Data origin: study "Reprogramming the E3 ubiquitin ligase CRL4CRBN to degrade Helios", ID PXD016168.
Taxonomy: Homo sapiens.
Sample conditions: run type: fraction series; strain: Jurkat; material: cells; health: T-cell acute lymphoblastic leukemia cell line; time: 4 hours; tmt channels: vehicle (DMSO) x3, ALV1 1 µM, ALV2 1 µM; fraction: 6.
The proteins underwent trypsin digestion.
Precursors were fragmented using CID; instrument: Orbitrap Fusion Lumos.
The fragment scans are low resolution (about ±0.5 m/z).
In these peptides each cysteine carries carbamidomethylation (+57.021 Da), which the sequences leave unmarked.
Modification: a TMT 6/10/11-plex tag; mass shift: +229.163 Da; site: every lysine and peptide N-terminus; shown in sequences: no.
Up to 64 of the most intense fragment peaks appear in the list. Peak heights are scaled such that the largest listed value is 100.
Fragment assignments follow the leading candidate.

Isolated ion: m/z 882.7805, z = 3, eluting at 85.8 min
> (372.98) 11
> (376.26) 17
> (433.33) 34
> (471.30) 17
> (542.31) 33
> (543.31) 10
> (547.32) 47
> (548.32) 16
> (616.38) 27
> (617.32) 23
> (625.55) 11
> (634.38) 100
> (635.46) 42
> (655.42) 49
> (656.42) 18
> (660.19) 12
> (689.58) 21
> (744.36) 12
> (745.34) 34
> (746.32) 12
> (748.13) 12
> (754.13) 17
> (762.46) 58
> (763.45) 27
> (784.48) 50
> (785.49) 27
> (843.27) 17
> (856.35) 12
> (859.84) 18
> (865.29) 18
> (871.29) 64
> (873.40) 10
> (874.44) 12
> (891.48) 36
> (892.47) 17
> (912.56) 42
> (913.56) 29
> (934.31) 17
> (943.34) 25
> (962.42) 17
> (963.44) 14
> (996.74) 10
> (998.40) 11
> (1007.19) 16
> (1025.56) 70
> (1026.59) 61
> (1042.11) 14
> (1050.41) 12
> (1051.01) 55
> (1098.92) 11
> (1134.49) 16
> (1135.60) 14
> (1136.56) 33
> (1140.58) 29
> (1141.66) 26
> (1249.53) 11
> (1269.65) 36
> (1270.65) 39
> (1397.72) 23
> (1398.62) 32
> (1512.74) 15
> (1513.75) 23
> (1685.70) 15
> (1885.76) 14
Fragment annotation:
mz,ion
376.26,y1+
433.33,y2+
547.32,y3+
634.38,y4+
762.46,y5+
891.48,y6+
962.42,y7+
1134.49,y9+
1249.53,y10+
625.55,y10++
689.58,y11++
754.13,y12++
996.74,y16++
471.30,b2+
542.31,b3+
655.42,b4+
784.48,b5+
912.56,b6+
1025.56,b7+
1140.58,b8+
1269.65,b9+
1397.72,b10+
1512.74,b11+
843.27,b13++
943.34,b15++
1007.19,b16++
1050.41,b17++
744.36,y5-H2O+
873.40,y6-H2O+
874.44,y6-NH3+
748.13,b11-H2O++
616.38,y4-H2O+ or y10-H2O++
543.31,b3+ isotope
548.32,y3+ isotope
635.46,y4+ isotope
656.42,b4+ isotope
763.45,y5+ isotope
892.47,y6+ isotope
913.56,b6+ isotope
963.44,y7+ isotope
1135.60,y9+ isotope
1141.66,b8+ isotope
Best match: QLALEQLDEQDGDAEQSNGK
Chance of being right: 0.99
Precursor error: +0.4 ppm; Share of listed intensity explained: 67%; Backbone bonds with an ion: 17 of 19; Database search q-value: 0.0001; Protein: Ubiquitin carboxyl-terminal hydrolase 48 (USP48, Q86UV5); Position in protein: 604-623; Protein's organism: Homo sapiens